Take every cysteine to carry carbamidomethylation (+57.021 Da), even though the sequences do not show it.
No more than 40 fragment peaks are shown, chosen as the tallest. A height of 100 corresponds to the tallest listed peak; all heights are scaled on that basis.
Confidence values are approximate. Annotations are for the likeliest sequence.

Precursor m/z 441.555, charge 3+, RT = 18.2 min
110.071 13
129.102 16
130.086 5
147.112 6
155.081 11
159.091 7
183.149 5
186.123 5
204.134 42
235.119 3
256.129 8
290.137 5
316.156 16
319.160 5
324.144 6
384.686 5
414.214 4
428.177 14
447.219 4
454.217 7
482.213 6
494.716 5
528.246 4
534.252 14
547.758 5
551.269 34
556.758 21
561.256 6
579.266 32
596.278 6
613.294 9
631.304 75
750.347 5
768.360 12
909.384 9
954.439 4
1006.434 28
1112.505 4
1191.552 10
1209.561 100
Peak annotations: 147.11 is y1+ +K, 204.13 is y2+ +G, 319.16 is y3+ +D, 447.22 is y4+ +Q, 534.25 is y5+ +S, 631.30 is y6+ +P, 316.16 is y6++, 768.36 is y7+ +H, 384.69 is y7++, 954.44 is y8+ +W, 528.25 is y9++ +T, 1112.51 is y10+ +G, 556.76 is y10++, 1209.56 is y11+ +P, 129.10 is y1-H2O+, 130.09 is y1-NH3+, 186.12 is y2-H2O+, 613.29 is y6-H2O+, 750.35 is y7-H2O+, 547.76 is y10-H2O++, 1191.55 is y11-H2O+, 596.28 is y11-H2O++, 183.15 is a2+, 155.08 is internal PG, 235.12 is internal HP, 256.13 is internal PGT, 324.14 is internal WH, 428.18 is internal PSQD, 482.21 is internal GTWH, 579.27 is internal PGTWH, 110.07 is immonium H, 159.09 is immonium W
Suggested sequence: IPGTWHPSQDGK [0.99]
Modifications: none; Elemental formula: C59H87N17O18; Monoisotopic mass: 1321.6415 Da; From protein: Glucose-methanol-choline oxidoreductase N-terminal domain-containing protein (SMACR_06953, A0A8S8ZIQ8); Residues: 399-410; Protein's organism: Sordaria macrospora; Neutral mass: 1321.643 Da

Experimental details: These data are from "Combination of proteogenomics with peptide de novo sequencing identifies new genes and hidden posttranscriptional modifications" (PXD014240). Sample source (organism): Sordaria macrospora. Experimental condition: strain: R19027 (wild type); genotype: wild type; genome: PRJNA391581; material: mycelium; time: 7 days; medium: BMM liquid medium; method: trypsin digestion, pH 8. Proteins were proteolysed with trypsin.